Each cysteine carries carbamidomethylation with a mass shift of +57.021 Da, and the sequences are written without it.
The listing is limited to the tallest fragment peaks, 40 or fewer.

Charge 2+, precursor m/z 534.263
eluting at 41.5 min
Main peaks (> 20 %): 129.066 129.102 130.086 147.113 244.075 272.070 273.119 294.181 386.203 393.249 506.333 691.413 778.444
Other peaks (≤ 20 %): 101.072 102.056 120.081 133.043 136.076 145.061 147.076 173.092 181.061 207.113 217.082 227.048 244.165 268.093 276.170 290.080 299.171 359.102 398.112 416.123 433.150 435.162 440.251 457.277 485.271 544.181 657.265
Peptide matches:
- ECSGQLVFK (very high, 99%)
Modified residues: only the fixed ones; Theoretical neutral mass: 1066.5117 Da; Backbone bonds with an ion: 6 of 8; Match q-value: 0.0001; Neutral mass: 1066.511 Da; Stretches of unproven order: E1-C2, G4-Q5
Matched peaks: 147.113 = y1 | 294.181 = y2 | 393.249 = y3 | 506.333 = y4 | 691.413 = y6 | 778.444 = y7 | 290.080 = b2 | 129.102 = y1-H2O | 130.086 = y1-NH3 | 276.170 = y2-H2O | 272.070 = b2-H2O | 359.102 = b3-H2O | 416.123 = b4-H2O | 544.181 = b5-H2O | 657.265 = b6-H2O | 102.056 = a1 | 145.061 = internal SG | 273.119 = internal SGQ | 299.171 = internal GQL | 386.203 = internal SGQL | 433.150 = internal CSGQ | 101.072 = Q immonium | 120.081 = F immonium | 133.043 = C(cam) immonium

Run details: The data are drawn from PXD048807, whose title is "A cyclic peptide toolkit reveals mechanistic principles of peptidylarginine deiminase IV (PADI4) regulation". Sample origin: Mus musculus. The sample: strain: E14 mouse embryonic stem cells; material: cell lysate; genotype: stable expression of human PADI4; extract: cyclic peptide pull-down. Proteolytic enzyme: trypsin. Fragmentation was carried out by HCD, with Q Exactive as the instrument.